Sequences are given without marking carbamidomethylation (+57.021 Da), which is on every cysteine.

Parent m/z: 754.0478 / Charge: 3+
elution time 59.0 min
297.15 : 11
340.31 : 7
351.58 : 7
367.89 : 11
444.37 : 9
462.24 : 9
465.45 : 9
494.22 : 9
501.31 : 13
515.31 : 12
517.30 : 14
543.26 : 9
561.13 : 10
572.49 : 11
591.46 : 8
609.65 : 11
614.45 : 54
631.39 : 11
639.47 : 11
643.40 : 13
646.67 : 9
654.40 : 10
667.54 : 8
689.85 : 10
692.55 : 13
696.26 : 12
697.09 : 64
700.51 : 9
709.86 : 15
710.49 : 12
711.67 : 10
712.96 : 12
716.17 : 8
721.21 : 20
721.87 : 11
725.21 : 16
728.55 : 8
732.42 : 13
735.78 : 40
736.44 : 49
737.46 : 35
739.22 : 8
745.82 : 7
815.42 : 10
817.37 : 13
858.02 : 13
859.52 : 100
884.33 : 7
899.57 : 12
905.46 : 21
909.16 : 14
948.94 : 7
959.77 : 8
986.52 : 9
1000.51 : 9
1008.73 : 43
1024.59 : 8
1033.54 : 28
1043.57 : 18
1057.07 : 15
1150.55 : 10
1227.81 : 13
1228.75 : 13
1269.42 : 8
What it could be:
1. FPAQVPGAHQPSGSGGAAAASAAPR | 99%
Formula: C97H150N32O31 | Mass error: +3.1 ppm | Intensity explained: 42% | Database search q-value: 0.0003 | Observed mass: 2259.122 Da | Order not fixed by the main ion series: A3-Q4, P6-H9, P11-S12, G16-A18, S21-A22, A23-R25
Annotated peaks:
297.15 : 11 "?"
340.31 : 7 "?"
351.58 : 7 "?"
367.89 : 11 "?"
444.37 : 9 "b4 or b9-H2O^2"
462.24 : 9 "?"
465.45 : 9 "?"
494.22 : 9 "?"
501.31 : 13 "y5"
515.31 : 12 "a5"
517.30 : 14 "b10^2"
543.26 : 9 "b5"
561.13 : 10 "?"
572.49 : 11 "y6"
591.46 : 8 "?"
609.65 : 11 "b12^2"
614.45 : 54 "y15^2"
631.39 : 11 "?"
639.47 : 11 "?"
643.40 : 13 "y7"
646.67 : 9 "?"
654.40 : 10 "?"
667.54 : 8 "?"
689.85 : 10 "?"
692.55 : 13 "?"
696.26 : 12 "?"
697.09 : 64 "?"
700.51 : 9 "?"
709.86 : 15 "b15^2"
710.49 : 12 "?"
711.67 : 10 "?"
712.96 : 12 "?"
716.17 : 8 "?"
721.21 : 20 "?"
721.87 : 11 "?"
725.21 : 16 "?"
728.55 : 8 "?"
732.42 : 13 "?"
735.78 : 40 "?"
736.44 : 49 "?"
737.46 : 35 "?"
739.22 : 8 "?"
745.82 : 7 "?"
815.42 : 10 "?"
817.37 : 13 "?"
858.02 : 13 "?"
859.52 : 100 "y20^2"
884.33 : 7 "?"
899.57 : 12 "y11"
905.46 : 21 "b9"
909.16 : 14 "y21^2"
948.94 : 7 "?"
959.77 : 8 "b22^2"
986.52 : 9 "y12"
1000.51 : 9 "?"
1008.73 : 43 "y23^2"
1024.59 : 8 "?"
1033.54 : 28 "b10"
1043.57 : 18 "y13 or b24^2"
1057.07 : 15 "y24^2"
1150.55 : 10 "?"
1227.81 : 13 "?"
1228.75 : 13 "?"
1269.42 : 8 "?"

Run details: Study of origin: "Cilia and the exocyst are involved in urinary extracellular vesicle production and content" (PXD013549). The material is from Canis lupus familiaris. The sample: strain: MDCK; material: extracellular vesicles from conditioned medium; medium: MEM with 5% exosome-depleted FBS; extract: ultracentrifugation pellet, tryptic digest. The proteins were cleaved with trypsin. Acquired on LTQ Orbitrap Elite. Fragments were measured at unit resolution, so match them within 0.5 m/z.